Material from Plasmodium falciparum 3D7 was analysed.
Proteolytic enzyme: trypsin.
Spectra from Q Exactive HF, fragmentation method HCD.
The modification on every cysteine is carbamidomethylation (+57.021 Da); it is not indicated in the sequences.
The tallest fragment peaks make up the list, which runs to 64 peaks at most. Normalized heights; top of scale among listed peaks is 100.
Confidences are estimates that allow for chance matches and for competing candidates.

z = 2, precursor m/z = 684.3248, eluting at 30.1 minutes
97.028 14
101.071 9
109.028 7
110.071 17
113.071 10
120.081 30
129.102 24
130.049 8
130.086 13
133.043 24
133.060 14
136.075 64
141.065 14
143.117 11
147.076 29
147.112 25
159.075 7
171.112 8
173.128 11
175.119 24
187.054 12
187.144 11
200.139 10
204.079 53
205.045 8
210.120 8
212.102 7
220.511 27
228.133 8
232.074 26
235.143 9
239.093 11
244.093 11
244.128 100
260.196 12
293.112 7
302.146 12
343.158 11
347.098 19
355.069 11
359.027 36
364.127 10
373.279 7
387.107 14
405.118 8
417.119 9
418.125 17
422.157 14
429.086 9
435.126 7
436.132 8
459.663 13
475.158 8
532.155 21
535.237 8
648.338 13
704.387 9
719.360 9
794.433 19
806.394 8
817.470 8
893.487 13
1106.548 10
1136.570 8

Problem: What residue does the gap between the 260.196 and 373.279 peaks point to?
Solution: Peak-to-peak difference 113.083; matches leucine or isoleucine (L/I), residue mass 113.084.

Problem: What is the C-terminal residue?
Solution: Lysine, written K.

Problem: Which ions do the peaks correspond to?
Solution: 147.112: y1 +K; 260.196: y2 +L; 373.279: y3 +L; 794.433: y6 +YEE; 893.487: y7 +V; 1136.570: y9 +DQ; 232.074: b2 +CA; 347.098: b3 +D; 475.158: b4 +Q; 129.102: y1-H2O; 130.086: y1-NH3; 133.043: a1; 204.079: a2; 343.158: internal DQV; 422.157: internal YEE; 535.237: internal YEEL; 101.071: immonium Q; 136.075: immonium Y

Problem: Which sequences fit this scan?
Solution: CADQVYEELLK
Chance of being right: 0.90
Not ruled out: nothing close